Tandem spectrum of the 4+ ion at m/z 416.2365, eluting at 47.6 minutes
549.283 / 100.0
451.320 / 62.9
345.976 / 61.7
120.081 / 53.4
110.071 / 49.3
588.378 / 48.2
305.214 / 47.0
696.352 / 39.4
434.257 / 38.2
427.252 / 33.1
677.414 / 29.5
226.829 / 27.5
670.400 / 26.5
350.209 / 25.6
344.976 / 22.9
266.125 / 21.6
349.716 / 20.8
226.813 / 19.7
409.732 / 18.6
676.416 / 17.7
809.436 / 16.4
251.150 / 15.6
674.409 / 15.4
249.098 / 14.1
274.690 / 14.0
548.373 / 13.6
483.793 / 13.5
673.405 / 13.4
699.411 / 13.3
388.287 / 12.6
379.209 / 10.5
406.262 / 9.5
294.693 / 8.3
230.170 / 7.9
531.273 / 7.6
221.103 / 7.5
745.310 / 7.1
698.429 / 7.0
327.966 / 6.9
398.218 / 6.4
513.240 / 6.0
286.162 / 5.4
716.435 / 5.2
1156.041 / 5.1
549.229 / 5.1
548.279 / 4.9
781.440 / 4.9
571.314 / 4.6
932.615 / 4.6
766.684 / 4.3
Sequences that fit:
1) [TMTpro]-EDFLHQHK[TMTpro] (confidence 99%)
Elemental formula: C63[13C]14H118N16[15N]4O20
Theoretical neutral mass: 1660.9182 Da
Cleavages seen: 7 of 7
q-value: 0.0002
Protein match: Chloride channel protein (eriC, Q6MM31)
Protein positions: 431-438
Observed mass: 1660.917 Da
Residues whose order the peaks leave open: none
Identified fragments:
549.283 / 100.0 b2
451.320 / 62.9 y1
345.976 / 61.7 unassigned
120.081 / 53.4 immonium F
110.071 / 49.3 immonium H
588.378 / 48.2 y2
305.214 / 47.0 intact tag
696.352 / 39.4 b3
434.257 / 38.2 b1
427.252 / 33.1 y4²⁺
677.414 / 29.5 unassigned
226.829 / 27.5 unassigned
670.400 / 26.5 unassigned
350.209 / 25.6 y3-NH3²⁺
344.976 / 22.9 unassigned
266.125 / 21.6 internal HQ
349.716 / 20.8 unassigned
226.813 / 19.7 unassigned
409.732 / 18.6 unassigned
676.416 / 17.7 unassigned
809.436 / 16.4 b4
251.150 / 15.6 internal LH
674.409 / 15.4 unassigned
249.098 / 14.1 unassigned
274.690 / 14.0 unassigned
548.373 / 13.6 unassigned
483.793 / 13.5 y5²⁺
673.405 / 13.4 unassigned
699.411 / 13.3 y3-NH3
388.287 / 12.6 unassigned
379.209 / 10.5 internal LHQ
406.262 / 9.5 a1
294.693 / 8.3 y2²⁺
230.170 / 7.9 unassigned
531.273 / 7.6 b2-H2O
221.103 / 7.5 unassigned
745.310 / 7.1 unassigned
698.429 / 7.0 y3-H2O
327.966 / 6.9 unassigned
398.218 / 6.4 internal FLH
513.240 / 6.0 unassigned
286.162 / 5.4 unassigned
716.435 / 5.2 y3
1156.041 / 5.1 unassigned
549.229 / 5.1 unassigned
548.279 / 4.9 unassigned
781.440 / 4.9 a4
571.314 / 4.6 unassigned
932.615 / 4.6 unassigned
766.684 / 4.3 unassigned

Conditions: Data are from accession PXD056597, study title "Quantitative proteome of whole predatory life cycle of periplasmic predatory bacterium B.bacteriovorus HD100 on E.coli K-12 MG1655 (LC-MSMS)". Material from Bdellovibrio bacteriovorus HD100 was analysed. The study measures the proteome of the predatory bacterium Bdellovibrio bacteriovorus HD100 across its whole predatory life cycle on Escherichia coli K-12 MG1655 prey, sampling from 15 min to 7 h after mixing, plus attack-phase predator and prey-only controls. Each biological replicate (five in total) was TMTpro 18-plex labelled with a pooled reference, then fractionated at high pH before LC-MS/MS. Recorded for this sample: strain: HD100 and K-12 MG1655; material: cell pellet; genotype: wild type; medium: Ca/HEPES buffer. Cleaved with trypsin. What were the spectra measured on? Orbitrap Fusion Lumos.